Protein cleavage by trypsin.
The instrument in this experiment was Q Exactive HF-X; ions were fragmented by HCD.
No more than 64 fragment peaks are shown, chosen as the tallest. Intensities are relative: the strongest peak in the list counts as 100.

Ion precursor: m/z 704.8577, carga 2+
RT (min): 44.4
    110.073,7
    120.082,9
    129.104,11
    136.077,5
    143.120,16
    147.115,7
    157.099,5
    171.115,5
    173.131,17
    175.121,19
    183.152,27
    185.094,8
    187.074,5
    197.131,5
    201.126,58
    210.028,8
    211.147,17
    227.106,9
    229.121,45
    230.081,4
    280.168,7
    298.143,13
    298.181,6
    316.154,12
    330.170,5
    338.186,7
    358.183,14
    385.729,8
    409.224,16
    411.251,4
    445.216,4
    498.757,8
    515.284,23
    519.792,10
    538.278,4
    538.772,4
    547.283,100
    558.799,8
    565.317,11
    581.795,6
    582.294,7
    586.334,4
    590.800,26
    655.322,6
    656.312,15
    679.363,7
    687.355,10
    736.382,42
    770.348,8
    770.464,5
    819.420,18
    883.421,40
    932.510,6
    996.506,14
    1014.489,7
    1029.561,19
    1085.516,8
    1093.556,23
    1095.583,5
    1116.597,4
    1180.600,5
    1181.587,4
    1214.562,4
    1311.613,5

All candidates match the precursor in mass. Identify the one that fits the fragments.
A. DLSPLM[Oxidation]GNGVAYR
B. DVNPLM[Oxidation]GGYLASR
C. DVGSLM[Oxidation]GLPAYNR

Answer: A

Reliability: 99%
Fragment annotation: 175.121 = y1, 338.186 = y2, 409.224 = y3, 565.317 = y5, 679.363 = y6, 736.382 = y7, 883.421 = y8, 996.506 = y9, 498.757 = y9²⁺, 1093.556 = y10, 547.283 = y10²⁺, 1180.600 = y11, 590.800 = y11²⁺, 229.121 = b2, 316.154 = b3, 819.420 = y8-CH4SO, 932.510 = y9-CH4SO, 1029.561 = y10-CH4SO, 515.284 = y10-CH4SO²⁺, 538.772 = y10-NH3²⁺, 1116.597 = y11-CH4SO, 558.799 = y11-CH4SO²⁺, 581.795 = y11-H2O²⁺, 298.143 = b3-H2O, 655.322 = b6-H2O, 201.126 = a2, 129.104 = internal GV-CO, 143.120 = internal VA-CO, 157.099 = internal GV, 171.115 = internal VA, 183.152 = internal PL-CO, 185.094 = internal SP, 211.147 = internal PL, 280.168 = internal LSP-H2O, 298.181 = internal LSP, 358.183 = internal PLM[Oxidation], 445.216 = internal SPLM[Oxidation], 136.077 = imm(Y), 582.294 = y11-H2O²⁺ 13C